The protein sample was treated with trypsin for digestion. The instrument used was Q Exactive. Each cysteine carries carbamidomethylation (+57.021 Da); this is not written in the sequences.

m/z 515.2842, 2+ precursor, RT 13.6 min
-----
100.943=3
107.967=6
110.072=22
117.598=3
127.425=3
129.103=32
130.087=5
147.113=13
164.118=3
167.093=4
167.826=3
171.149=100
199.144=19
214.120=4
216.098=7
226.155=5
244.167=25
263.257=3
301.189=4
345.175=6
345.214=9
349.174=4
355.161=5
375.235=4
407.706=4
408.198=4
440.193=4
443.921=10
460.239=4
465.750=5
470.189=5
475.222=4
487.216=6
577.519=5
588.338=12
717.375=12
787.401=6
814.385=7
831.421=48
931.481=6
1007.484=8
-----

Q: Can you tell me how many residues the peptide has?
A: 9 amino acid residues.

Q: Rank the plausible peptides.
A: {"VVNEKDTPK": "confident, 99%"}

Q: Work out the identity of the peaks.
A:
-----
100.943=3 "n/a"
107.967=6 "n/a"
110.072=22 "n/a"
117.598=3 "n/a"
127.425=3 "n/a"
129.103=32 "y1-H2O+"
130.087=5 "y1-NH3+"
147.113=13 "y1+"
164.118=3 "n/a"
167.093=4 "n/a"
167.826=3 "n/a"
171.149=100 "a2+"
199.144=19 "b2+"
214.120=4 "VN internal"
216.098=7 "n/a"
226.155=5 "y2-H2O+"
244.167=25 "y2+"
263.257=3 "n/a"
301.189=4 "n/a"
345.175=6 "KDT internal"
345.214=9 "y3+"
349.174=4 "n/a"
355.161=5 "n/a"
375.235=4 "n/a"
407.706=4 "y7-NH3++"
408.198=4 "n/a"
440.193=4 "n/a"
443.921=10 "n/a"
460.239=4 "y4+"
465.750=5 "y8++"
470.189=5 "n/a"
475.222=4 "n/a"
487.216=6 "NEKD internal"
577.519=5 "n/a"
588.338=12 "y5+"
717.375=12 "y6+"
787.401=6 "n/a"
814.385=7 "y7-NH3+"
831.421=48 "y7+"
931.481=6 "n/a"
1007.484=8 "n/a"
-----

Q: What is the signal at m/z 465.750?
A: Ion: y8++. m/z: 465.750. Corresponds to the last 8 residues (VNEKDTPK), charge 2+.

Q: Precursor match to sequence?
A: Calculated m/z 515.2824 implies an error of +3.5 ppm.

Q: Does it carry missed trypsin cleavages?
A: The chain stayed uncut after K5, which makes 1.